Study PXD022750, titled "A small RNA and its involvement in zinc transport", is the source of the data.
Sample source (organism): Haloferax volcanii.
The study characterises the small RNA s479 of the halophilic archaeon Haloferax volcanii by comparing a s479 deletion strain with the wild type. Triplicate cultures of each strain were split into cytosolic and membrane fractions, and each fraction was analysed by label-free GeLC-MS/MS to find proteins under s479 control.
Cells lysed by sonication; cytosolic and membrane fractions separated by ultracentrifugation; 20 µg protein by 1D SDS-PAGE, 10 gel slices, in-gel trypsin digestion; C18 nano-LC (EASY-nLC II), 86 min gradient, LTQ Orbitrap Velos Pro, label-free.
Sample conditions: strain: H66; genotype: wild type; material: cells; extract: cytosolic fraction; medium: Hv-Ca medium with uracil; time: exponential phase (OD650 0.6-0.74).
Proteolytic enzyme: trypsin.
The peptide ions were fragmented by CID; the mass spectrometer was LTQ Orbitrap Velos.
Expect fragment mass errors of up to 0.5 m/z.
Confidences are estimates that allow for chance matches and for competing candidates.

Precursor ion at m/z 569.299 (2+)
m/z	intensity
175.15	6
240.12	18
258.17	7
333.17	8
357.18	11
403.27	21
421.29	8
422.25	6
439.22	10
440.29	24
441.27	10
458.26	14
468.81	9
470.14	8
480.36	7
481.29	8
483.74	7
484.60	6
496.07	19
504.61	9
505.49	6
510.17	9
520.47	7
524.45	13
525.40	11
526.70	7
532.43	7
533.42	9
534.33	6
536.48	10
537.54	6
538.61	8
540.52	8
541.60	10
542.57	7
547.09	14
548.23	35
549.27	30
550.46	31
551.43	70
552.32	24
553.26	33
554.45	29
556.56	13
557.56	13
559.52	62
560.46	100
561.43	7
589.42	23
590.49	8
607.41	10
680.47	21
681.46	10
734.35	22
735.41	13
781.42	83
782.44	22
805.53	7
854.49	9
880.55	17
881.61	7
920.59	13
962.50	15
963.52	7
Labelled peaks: y3 +DAK at 333.17, y4 +H at 470.14, y6 +LP at 680.47, y7 +T at 781.42, y8 +V at 880.55, b2 +(+42.01)-SQ at 258.17, b3 +V at 357.18, b4 +T at 458.26, b7 +LPH at 805.53, b7²⁺ at 403.27, b8 +D at 920.59, b2-H2O at 240.12, b4-H2O at 440.29, b5-H2O at 553.26, p-H2O²⁺ at 560.46, y6 M+1 at 681.46, y7 M+1 at 782.44, y8 M+1 at 881.61
Candidates:
1) (+42.01)-SQVTLPHDAK 99%
Modifications: acetylation on the N-terminus
Theoretical neutral mass: 1136.5826 Da
Bond coverage: 6 of 9
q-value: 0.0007
From protein: Probable cobalt-precorrin-6B C(15)-methyltransferase (decarboxylating) (cbiT, A0A6C0UQV2)
Measured neutral mass: 1136.583 Da